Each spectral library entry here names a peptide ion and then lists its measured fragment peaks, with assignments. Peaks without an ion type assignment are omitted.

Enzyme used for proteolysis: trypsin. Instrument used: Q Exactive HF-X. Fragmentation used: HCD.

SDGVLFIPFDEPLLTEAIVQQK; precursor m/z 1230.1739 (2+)
1727.945  100 y15
619.316  87 b6
601.305  51 b6-H2O
472.246  43 b5
359.160  36 b4
591.321  36 a6
732.402  34 b7
454.235  31 b5-H2O
261.163  26 internal-LF
704.405  26 a7
1239.746  24 y11
270.184  22 internal-GVL
864.977  22 y15(2+) iso1
417.255  21 internal-GVLF
331.165  21 a4
864.472  18 y15(2+)
341.150  17 b4-H2O
444.251  17 a5
714.390  17 b7-H2O
916.521  16 y8
686.423  15 y6
502.300  15 y4
489.203  14 internal-PFDE
260.091  14 b3
272.127  14 internal-DGV
403.235  13 y3
233.168  12 internal-LF-CO
1368.787  11 y12
921.518  10 y16(2+) iso1
386.208  10 y3-NH3
921.016  8 y16(2+)
815.471  7 y7
1484.813  7 y13 iso1
120.082  7 imm(F)
699.345  6 internal-PFDEPL
1029.611  6 y9
374.247  6 internal-LFI
1710.926  6 y15-NH3
1483.818  6 y13
129.104  5 y1-H2O
275.173  5 y2
257.163  5 y2-H2O
Assignment confidence: 99%

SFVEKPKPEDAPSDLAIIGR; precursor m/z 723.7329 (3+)
207.115  100 a2
235.111  78 b2
941.553  62 y9
120.082  50 imm(F)
471.280  44 y9(2+)
529.352  34 y5
844.499  26 y8
789.938  25 y15(2+)
968.045  25 y18(2+)
334.180  23 b3
642.439  22 y6
458.314  21 y4
226.158  19 internal-KP
918.509  18 y17(2+)
1228.636  18 b11
757.466  16 y7
240.137  15 internal-EK-H2O
1353.714  15 y13
1012.590  14 y10
677.363  14 y13(2+)
853.986  14 y16(2+)
345.229  13 y3
463.223  12 b4
638.322  12 internal-PKPEDA
764.380  10 b14(2+)
229.121  10 internal-VE
232.143  9 y2
1127.620  8 y11
175.121  7 y1
300.122  7 internal-PSD
909.504  7 y17-H2O(2+)
717.729  5 precursor-H2O(3+)
342.133  5 internal-PED
579.305  5 b10(2+)
258.148  5 internal-EK
506.800  5 y10(2+)
201.125  5 internal-VE-CO
614.819  5 b11(2+)
645.695  5 y18(3+)
741.409  5 y14(2+)
1157.600  4 b10
185.094  4 internal-PS
219.153  3 internal-FV-CO
816.479  3 b7
227.105  3 internal-PE
567.284  3 internal-PKPED
1256.662  3 y12
694.722  3 y19(3+)
484.246  3 internal-PSDLA
185.130  3 internal-LA
435.228  3 a4
856.439  3 b16(2+)
820.929  3 b15(2+)
706.869  3 b13(2+)
157.099  3 internal-PS-CO
247.147  3 internal-FV
Assignment confidence: 99%

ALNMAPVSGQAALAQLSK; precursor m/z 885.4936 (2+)
1269.732  100 y13
299.175  56 b3
317.132  22 internal-NMA
1073.608  21 y11
635.371  20 y13(2+)
501.255  19 b5
246.094  18 internal-NM
430.217  17 b4
484.228  13 b5-NH3
1340.771  13 y14
986.575  11 y10
546.333  11 y5
185.131  11 b2
473.260  9 a5
169.136  9 internal-PV-CO
659.416  9 y6
157.136  8 a2
801.496  8 y8
234.148  8 y2
347.233  8 y3
730.456  7 y7
402.223  7 a4
228.137  6 internal-LN
147.115  6 y1
475.296  6 y4
197.131  6 internal-PV
413.190  5 b4-NH3
129.104  5 y1-H2O
218.098  5 internal-NM-CO
670.890  4 y14(2+)
469.249  4 internal-PVSGQ
528.322  4 y5-H2O
1252.707  4 y13-NH3
1172.677  4 y12
540.288  3 internal-PVSGQA
284.163  3 internal-PVS
1251.722  3 y13-H2O
203.087  3 internal-MA
1471.821  3 y15
256.169  2 internal-AAL
Assignment confidence: 99%

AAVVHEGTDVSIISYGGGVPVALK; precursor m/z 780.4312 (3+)
797.498  100 y9
527.362  81 y5
1048.529  64 b11-H2O
1047.597  55 y11
136.077  53 imm(Y)
1066.529  38 b11
740.477  37 y8
960.564  36 y10
524.763  32 b11-H2O(2+)
1161.613  31 b12-H2O
979.496  27 b10
1179.613  22 b12
201.126  19 internal-SI
880.427  17 b9
331.238  17 y3
223.110  17 internal-SY-CO
533.768  16 b11(2+)
147.115  16 y1
581.307  14 b12-H2O(2+)
683.454  14 y7
268.169  14 internal-PVA
1160.685  13 y12
1361.729  11 b14-H2O
110.073  10 imm(H)
381.254  9 internal-PVAL
129.104  9 y1-H2O
260.200  9 y2
251.105  9 internal-SY
173.131  8 internal-SI-CO
1292.695  8 b13
607.329  8 b6
296.200  7 internal-VPV
130.088  7 y1-NH3
197.132  7 internal-VP
478.284  6 b5
242.153  6 b3
490.252  6 b10(2+)
626.433  6 y6
681.364  5 b14-H2O(2+)
440.719  5 b9(2+)
199.183  5 internal-II-CO
480.787  5 y10(2+)
690.376  5 b14(2+)
183.116  4 internal-SI-H2O
771.901  4 b15(2+)
765.396  4 b8
143.083  4 b2
590.310  4 b12(2+)
314.211  4 y3-NH3
308.129  4 internal-SYG
169.136  4 internal-VP-CO
221.095  3 internal-YG
227.178  3 internal-II
1151.614  3 a12
Assignment confidence: 90%

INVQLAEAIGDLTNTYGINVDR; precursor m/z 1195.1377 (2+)
1437.713  100 y13
228.137  47 b2
1550.799  34 y14
503.264  33 y4
455.267  29 b4
673.372  27 y6
1621.836  27 y15
839.472  27 b8
1152.579  27 y10
175.122  21 y1
1750.885  19 y16
1265.665  19 y11
836.433  18 y7
1051.531  17 y9
568.352  17 b5
1380.696  17 y12
327.207  15 b3
822.450  14 b8-NH3
551.325  13 b5-NH3
342.182  13 internal-NVQ
937.480  13 y8
768.436  12 b7
290.149  11 y2
622.367  11 b6-NH3
639.394  10 b6
952.566  10 b9
341.223  10 internal-VQL
751.405  10 b7-NH3
389.219  7 y3
1934.991  7 y18
438.241  6 b4-NH3
385.212  6 internal-LAEA
1420.681  5 y13-NH3
242.154  5 internal-QL
314.175  5 internal-LAE
329.188  5 internal-LTN
101.073  5 imm(Q)
1419.696  5 y13-H2O
1186.620  4 precursor-NH3(2+)
442.234  4 internal-QLAE
616.349  4 y5
214.121  4 internal-NV
313.192  4 internal-QLA
540.354  4 a5
311.176  4 internal-LTN-H2O
186.126  3 internal-NV-CO
Assignment confidence: 98%